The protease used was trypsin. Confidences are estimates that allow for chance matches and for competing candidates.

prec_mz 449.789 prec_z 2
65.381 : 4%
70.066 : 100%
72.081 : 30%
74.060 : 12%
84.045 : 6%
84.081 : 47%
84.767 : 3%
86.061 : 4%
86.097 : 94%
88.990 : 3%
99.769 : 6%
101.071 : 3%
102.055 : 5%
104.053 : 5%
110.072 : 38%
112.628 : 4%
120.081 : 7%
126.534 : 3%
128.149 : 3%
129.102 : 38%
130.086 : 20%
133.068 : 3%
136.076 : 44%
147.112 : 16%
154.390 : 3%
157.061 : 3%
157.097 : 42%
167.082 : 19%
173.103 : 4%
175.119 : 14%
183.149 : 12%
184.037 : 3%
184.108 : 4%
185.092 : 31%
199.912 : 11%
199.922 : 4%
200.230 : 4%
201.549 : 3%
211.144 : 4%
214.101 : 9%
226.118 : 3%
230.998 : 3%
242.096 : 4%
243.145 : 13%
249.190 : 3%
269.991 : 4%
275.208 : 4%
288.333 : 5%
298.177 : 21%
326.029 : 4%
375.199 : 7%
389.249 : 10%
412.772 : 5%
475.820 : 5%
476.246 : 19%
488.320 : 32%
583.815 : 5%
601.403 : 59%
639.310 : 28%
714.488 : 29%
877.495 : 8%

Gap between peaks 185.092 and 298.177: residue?
Observed difference: 113.085. Matching residue: leucine or isoleucine (L/I). Residue mass: 113.084.

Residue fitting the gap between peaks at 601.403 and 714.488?
A residue mass of 113.084, that of leucine or isoleucine (L/I), matches the observed gap of 113.085.

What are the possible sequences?
SPLLVNKK (almost certain, 99%)

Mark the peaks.
ion	m/z
immonium P	70.066
immonium L/I	86.097
y5	601.403
immonium K-NH3	84.081
a2	157.097
y1-H2O	129.102
y4	488.320
b2	185.092
immonium V	72.081
y6	714.488
b3	298.177
y1-NH3	130.086
b2-H2O	167.082
y1	147.112
int. NK	243.145
int. PL-CO	183.149
y3	389.249
int. PL	211.144
y2	275.208

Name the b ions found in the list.
b2 and b3.

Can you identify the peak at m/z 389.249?
m/z 389.249 = y3; the last 3 residues (NKK), charge 1+.